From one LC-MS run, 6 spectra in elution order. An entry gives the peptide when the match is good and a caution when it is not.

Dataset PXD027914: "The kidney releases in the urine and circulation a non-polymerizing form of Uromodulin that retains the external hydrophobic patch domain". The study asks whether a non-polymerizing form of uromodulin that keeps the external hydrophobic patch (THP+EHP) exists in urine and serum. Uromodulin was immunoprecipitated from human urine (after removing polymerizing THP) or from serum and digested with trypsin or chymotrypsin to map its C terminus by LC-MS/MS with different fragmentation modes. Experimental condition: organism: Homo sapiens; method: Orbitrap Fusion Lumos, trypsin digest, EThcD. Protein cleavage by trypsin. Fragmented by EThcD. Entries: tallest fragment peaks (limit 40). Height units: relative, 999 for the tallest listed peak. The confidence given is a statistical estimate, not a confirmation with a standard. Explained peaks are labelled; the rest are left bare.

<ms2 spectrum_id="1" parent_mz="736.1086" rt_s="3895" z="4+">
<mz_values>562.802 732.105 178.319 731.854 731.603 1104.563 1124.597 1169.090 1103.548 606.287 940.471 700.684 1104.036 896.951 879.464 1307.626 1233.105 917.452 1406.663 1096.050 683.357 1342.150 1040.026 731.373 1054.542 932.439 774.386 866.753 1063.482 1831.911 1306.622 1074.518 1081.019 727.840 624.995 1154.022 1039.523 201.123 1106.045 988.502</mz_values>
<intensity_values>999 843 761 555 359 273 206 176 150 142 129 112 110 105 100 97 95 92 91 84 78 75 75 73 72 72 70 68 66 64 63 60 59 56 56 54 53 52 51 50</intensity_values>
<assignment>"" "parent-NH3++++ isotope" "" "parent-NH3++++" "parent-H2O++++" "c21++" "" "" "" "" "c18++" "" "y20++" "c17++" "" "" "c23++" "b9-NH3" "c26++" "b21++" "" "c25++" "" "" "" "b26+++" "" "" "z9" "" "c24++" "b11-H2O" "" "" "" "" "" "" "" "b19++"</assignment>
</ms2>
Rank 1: VLQHAADAQSAAQAYHLSLNTQEM(+15.99)AEK
ID confidence: fairly confident, 90%
Mods: oxidation on M24
Error: +0.6 ppm
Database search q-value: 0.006

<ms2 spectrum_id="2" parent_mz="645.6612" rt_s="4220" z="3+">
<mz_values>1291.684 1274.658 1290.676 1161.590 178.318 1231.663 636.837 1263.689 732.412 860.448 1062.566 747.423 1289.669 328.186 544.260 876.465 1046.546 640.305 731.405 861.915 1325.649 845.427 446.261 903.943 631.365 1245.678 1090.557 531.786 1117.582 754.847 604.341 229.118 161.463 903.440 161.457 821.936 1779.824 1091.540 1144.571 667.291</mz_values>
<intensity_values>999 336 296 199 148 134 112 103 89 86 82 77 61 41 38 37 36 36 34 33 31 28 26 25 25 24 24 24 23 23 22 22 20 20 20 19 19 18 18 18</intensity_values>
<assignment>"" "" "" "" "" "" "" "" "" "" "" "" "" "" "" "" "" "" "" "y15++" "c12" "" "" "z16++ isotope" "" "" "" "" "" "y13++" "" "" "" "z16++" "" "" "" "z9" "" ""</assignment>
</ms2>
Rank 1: IVTLGPC(+57.02)SDDLHNPQLR
ID confidence: fairly confident, 90%
Mods: carbamidomethylation on C7
Error: -3.2 ppm
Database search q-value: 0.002

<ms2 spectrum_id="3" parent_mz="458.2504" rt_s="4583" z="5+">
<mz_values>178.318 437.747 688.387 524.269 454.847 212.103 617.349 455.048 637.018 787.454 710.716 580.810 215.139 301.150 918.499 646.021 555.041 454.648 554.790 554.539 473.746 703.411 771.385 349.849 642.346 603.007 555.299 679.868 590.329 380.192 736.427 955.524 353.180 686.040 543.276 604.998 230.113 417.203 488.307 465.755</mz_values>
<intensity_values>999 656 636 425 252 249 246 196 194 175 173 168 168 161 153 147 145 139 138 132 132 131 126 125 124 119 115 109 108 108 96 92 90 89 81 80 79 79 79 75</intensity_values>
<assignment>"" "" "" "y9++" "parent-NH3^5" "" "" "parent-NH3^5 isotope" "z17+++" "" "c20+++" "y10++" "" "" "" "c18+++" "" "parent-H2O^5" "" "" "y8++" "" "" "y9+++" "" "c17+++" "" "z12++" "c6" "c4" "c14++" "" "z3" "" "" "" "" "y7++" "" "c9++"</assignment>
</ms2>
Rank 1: GTGFLPKPDLTITITPHEHGR
ID confidence: confident, 99%
Mods: none
Error: +1.6 ppm
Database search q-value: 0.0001

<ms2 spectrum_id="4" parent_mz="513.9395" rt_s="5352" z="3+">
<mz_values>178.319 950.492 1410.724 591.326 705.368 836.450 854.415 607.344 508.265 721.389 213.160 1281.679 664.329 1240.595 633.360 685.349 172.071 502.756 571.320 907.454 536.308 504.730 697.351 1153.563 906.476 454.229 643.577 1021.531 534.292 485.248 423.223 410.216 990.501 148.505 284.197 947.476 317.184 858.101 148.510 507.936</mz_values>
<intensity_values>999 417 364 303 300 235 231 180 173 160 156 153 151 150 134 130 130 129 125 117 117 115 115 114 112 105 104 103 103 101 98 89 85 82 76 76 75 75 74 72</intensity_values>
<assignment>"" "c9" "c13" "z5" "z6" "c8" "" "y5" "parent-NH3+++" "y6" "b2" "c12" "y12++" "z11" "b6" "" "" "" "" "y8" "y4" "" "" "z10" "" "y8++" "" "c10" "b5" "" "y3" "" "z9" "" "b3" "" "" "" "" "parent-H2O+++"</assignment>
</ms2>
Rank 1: VIASYVGENALFEK
ID confidence: confident, 99%
Mods: none
Error: -0.9 ppm
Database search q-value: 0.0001

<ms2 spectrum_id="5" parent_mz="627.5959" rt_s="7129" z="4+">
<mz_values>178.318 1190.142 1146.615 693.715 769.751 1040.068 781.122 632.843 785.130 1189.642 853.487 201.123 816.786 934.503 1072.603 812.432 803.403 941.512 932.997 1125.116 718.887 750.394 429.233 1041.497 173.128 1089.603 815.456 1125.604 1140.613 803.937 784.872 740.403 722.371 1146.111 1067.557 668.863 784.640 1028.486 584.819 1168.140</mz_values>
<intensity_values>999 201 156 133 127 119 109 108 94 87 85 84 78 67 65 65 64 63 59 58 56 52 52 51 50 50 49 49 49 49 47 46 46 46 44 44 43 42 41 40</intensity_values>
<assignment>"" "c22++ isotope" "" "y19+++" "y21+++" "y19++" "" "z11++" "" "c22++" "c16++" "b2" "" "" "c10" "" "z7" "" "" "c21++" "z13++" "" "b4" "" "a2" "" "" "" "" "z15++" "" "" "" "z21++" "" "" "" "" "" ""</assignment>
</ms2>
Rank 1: SLDIPM(+15.99)VILGTAHPVKFPEAVEK
ID confidence: leaning, 65%
Other contenders: SLDLPM(+15.99)VILGTAHPVKFPEAVEK (doubtful, 20%)

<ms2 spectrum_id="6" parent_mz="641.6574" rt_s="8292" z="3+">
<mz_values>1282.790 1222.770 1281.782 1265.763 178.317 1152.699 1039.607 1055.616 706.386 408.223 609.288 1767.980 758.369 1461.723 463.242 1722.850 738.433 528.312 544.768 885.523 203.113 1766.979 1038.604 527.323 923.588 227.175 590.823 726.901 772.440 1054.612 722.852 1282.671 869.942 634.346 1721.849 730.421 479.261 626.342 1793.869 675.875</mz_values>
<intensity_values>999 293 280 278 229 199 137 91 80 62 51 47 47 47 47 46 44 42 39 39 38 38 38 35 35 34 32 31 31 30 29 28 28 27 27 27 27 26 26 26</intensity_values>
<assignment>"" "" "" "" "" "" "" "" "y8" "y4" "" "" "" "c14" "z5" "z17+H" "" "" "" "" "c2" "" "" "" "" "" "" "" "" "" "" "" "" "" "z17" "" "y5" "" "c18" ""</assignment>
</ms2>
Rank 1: NAELM(+15.99)SLAEIEGGIAGFGK
ID confidence: fairly confident, 90%
Mods: oxidation on M5
Error: +2.5 ppm
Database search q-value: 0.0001